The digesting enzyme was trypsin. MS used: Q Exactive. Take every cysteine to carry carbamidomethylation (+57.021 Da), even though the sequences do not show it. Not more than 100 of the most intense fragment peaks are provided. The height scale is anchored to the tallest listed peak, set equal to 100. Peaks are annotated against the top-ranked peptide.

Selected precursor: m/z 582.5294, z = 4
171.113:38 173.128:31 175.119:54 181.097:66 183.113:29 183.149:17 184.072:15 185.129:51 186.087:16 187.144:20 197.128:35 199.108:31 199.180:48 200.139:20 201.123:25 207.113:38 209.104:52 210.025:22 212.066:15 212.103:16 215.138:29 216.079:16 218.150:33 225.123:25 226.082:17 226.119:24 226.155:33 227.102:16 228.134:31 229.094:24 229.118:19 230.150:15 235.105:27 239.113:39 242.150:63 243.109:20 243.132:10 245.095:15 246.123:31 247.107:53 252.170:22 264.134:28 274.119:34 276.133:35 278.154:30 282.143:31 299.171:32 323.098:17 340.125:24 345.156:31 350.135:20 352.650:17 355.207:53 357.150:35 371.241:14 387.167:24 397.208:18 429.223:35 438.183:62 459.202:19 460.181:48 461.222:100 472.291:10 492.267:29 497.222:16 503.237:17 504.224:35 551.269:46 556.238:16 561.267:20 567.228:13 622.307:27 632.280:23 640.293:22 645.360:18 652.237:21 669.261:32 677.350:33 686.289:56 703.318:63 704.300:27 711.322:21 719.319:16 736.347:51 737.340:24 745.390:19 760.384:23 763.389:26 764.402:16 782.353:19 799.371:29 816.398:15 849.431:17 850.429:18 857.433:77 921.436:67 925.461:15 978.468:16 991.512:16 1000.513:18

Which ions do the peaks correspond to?
218.150 (y2 +AK), 355.207 (y3 +H), 492.267 (y4 +H), 677.350 (y6 +NA), 921.436 (y8 +PM(+15.99)), 461.222 (y8 2+), 229.094 (b2 +NN), 357.150 (b3 +Q), 504.224 (b4 +F), 632.280 (b5 +Q), 703.318 (b6 +A), 816.398 (b7 +L), 200.139 (y2-H2O), 201.123 (y2-NH3), 760.384 (y7-CH4SO), 857.433 (y8-CH4SO), 429.223 (y8-CH4SO 2+), 212.066 (b2-NH3), 340.125 (b3-NH3), 686.289 (b6-NH3), 799.371 (b7-NH3), 350.135 (internal YAD)

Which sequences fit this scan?
#1 NNQFQALLQYADPM(+15.99)NAHHAK (99%)

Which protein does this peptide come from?
Polypyrimidine tract-binding protein 1 (ptbp3.S, A0A8J1M4F2), residues 217 to 236 (not unique: other genes encoding it, 2).

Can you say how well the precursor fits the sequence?
The error is -1.2 ppm, given a calculated m/z of 582.5301.